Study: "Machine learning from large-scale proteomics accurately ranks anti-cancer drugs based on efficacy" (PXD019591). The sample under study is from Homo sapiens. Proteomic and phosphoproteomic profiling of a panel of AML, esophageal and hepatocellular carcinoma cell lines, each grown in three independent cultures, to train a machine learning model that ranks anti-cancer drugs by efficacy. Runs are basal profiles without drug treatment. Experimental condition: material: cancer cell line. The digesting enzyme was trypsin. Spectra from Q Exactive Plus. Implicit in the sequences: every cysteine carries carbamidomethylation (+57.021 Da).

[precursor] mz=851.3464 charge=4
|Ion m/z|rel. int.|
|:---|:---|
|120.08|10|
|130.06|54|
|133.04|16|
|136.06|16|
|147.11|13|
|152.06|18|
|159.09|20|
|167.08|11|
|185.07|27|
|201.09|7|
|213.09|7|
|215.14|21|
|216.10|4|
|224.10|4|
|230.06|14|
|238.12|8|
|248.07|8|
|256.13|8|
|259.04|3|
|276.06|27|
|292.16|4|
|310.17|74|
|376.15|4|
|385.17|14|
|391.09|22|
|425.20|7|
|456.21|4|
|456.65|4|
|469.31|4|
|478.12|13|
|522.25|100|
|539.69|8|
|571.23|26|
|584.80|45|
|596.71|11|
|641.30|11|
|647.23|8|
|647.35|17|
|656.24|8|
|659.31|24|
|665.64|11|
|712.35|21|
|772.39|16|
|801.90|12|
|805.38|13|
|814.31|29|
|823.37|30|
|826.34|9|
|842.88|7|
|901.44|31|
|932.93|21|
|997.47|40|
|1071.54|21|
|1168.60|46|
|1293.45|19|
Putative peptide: CDDSPRT[Phospho]PSNTPSAEADWS[Phospho]PGLELHPDYK
Match confidence: tentative, 60%
Competing matches: CDDS[Phospho]PRTPSNTPSAEADWS[Phospho]PGLELHPDYK (doubtful, 25%); CDDSPRTPS[Phospho]NTPSAEADWS[Phospho]PGLELHPDYK (doubtful, 5%)
Localization is not certain.
Species: Homo sapiens
Identified fragments, assuming the first: 147.11 is y1 +K | 310.17 is y2 +Y | 425.20 is y3 +D | 522.25 is y4 +P | 659.31 is y5 +H | 772.39 is y6 +L | 901.44 is y7 +E | 1071.54 is y9 +GL | 1168.60 is y10 +P | 584.80 is y10²⁺ | 276.06 is b2 +CD | 391.09 is b3 +D | 478.12 is b4 +S | 456.65 is b7²⁺ +PRT[Phospho] | 656.24 is b11²⁺ | 292.16 is y2-H2O | 641.30 is y5-H2O | 712.35 is y12-H3PO4²⁺ | 805.38 is y14-H3PO4²⁺ | 997.47 is y18-H3PO4²⁺ | 814.31 is b7-H3PO4 | 539.69 is b9-H2O²⁺ | 596.71 is b10-H2O²⁺ | 1293.45 is b11-H2O | 647.23 is b11-H2O²⁺ | 133.04 is a1 | 248.07 is a2 | 201.09 is internal-AE | 213.09 is internal-PD | 216.10 is internal-NT | 238.12 is internal-PSA-H2O | 256.13 is internal-PSA | 376.15 is internal-PDY | 385.17 is internal-PSAE | 571.23 is internal-PSAEAD | 647.35 is internal-PGLELH | 159.09 is imm. W